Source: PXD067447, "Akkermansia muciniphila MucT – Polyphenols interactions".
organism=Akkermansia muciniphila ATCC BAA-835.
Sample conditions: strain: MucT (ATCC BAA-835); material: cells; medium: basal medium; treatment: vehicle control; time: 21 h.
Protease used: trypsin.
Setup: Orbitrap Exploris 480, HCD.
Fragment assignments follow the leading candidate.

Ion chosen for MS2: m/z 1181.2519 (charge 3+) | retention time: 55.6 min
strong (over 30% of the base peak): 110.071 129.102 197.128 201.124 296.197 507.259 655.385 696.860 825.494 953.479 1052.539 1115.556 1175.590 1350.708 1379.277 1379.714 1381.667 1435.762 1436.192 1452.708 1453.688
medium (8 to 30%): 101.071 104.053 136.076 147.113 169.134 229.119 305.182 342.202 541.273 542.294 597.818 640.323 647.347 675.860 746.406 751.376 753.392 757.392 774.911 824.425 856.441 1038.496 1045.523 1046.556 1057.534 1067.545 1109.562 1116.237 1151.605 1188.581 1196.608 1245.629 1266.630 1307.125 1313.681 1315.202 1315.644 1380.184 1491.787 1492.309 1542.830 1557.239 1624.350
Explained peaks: 147.113: y1, 305.182: y3, 507.259: y5, 753.392: y7, 953.479: y9, 1052.539: y10, 1151.605: y11, 1266.630: y12, 1381.667: y13, 1452.708: y14, 824.425: b7, 640.323: b11^2, 696.860: b12^2, 1491.787: b13, 746.406: b13^2, 774.911: b14^2, 856.441: b15^2, 1045.523: b18^2, 129.102: y1-H2O, 201.124: y2-NH3, 1175.590: precursor-NH3^3, 101.071: imm(Q), 104.053: imm(M), 110.071: imm(H), 136.076: imm(Y)
Peptide matches:
  TPHMMLLRGQNIVGYTNYADDVVEAFVAMSAK, probability 0.99
PTMs: none
Theoretical neutral mass: 3540.7204 Da
Precursor error: +3.8 ppm
Matched intensity: 37%
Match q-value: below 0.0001
Protein: Methylmalonyl-CoA carboxytransferase (Amuc_2034, B2UP73)
Organism: Akkermansia muciniphila
Observed mass: 3540.734 Da